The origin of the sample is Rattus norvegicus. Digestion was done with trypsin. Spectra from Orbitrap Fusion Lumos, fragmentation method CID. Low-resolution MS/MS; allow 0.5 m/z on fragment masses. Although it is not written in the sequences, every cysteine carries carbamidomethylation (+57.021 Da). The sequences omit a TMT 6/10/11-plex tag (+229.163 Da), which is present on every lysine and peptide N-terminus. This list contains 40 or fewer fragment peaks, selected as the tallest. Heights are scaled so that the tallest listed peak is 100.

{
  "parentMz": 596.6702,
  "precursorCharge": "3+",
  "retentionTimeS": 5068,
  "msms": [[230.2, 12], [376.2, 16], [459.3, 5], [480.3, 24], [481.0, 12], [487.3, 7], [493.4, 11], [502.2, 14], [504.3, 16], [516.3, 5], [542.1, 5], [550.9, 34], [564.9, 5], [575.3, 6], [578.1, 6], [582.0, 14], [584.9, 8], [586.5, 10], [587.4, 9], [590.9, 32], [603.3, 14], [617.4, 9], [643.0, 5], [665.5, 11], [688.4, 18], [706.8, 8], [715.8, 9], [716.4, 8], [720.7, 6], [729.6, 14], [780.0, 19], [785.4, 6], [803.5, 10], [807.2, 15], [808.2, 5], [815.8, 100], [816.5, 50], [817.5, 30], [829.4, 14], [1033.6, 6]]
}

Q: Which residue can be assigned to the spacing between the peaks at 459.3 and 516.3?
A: The match is glycine (G): gap 57.0, residue mass 57.0.

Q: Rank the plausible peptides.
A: TQGSPERDALQK, confident

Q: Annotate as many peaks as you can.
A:
y(1) 376.2
b(2) 459.3
y(6)²⁺ 480.3
y(2)-NH3 487.3
b(7)²⁺ 493.4
y(2) 504.3
b(3) 516.3
b(8)²⁺ 550.9
a(4) 575.3
b(9)²⁺ 586.5
precursor-H2O³⁺ 590.9
b(4) 603.3
y(3) 617.4
b(10)²⁺ 643.0
y(10)²⁺ 665.5
y(4) 688.4
b(11)²⁺ 706.8
y(11)²⁺ 729.6
y(5)-H2O 785.4
y(5) 803.5
b(6) 829.4